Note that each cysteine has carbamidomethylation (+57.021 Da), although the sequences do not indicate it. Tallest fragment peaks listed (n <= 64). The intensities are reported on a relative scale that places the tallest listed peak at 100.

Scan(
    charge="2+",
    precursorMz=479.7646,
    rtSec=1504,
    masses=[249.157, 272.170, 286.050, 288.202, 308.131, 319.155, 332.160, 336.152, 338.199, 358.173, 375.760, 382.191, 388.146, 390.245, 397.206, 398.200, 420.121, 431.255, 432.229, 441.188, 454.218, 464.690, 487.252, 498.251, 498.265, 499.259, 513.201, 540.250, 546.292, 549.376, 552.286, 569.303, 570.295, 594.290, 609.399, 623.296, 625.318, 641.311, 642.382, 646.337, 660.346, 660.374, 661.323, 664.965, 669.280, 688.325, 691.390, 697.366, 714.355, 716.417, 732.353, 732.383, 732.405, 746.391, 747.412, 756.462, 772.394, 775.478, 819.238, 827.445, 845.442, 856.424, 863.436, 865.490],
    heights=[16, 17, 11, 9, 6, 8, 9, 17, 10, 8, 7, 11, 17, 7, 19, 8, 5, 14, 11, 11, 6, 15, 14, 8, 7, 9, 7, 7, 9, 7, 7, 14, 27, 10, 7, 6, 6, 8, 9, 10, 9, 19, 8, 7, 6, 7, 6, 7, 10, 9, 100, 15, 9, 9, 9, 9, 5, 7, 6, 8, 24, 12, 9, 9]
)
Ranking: {"LIYATYSK": "very high"}
PTMs: none
Chemical formula: C46H71N9O13
Calculated monoisotopic mass: 957.5171 Da
Precursor mass error: -2.6 ppm
Explained intensity: 29%
Bond coverage: 5 of 7
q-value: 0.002
What each peak is: 336.152: internal YAT, 358.173: y6-17^2+, 390.245: b3, 397.206: y3, 498.251: y4, 569.303: y5, 714.355: y6-18, 732.353: y6, 827.445: y7-18, 845.442: y7

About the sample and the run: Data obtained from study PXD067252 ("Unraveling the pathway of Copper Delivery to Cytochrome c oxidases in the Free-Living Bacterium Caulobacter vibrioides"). Sample species: Caulobacter vibrioides NA1000. The protein sample was treated with trypsin for digestion. The instrument was timsTOF Pro.